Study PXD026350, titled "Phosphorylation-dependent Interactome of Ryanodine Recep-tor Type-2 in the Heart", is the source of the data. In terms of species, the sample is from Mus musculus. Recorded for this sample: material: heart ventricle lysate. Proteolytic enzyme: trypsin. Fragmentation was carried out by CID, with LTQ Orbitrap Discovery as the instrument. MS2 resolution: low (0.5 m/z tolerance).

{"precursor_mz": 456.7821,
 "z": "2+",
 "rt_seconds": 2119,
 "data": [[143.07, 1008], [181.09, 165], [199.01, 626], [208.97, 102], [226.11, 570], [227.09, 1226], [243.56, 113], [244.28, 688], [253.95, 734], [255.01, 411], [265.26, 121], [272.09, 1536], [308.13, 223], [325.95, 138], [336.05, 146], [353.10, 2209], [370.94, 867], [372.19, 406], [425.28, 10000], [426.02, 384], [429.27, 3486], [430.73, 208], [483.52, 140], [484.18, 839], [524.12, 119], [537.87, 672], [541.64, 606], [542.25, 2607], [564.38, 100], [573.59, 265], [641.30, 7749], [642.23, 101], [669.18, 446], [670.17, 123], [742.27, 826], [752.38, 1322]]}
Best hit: (cam)-LTVLGQPK 0.80 / something unlisted 0.20
Precursor neutral mass: 911.550 Da
Annotated peaks:
143.07,a1
226.11,y2-18
227.09,y2-17
253.95,b2-18
272.09,b2
353.10,b3-18
370.94,b3
429.27,y4
484.18,b4
542.25,y5
641.30,y6
642.23,y6+i
669.18,b6
670.17,b6+i
742.27,y7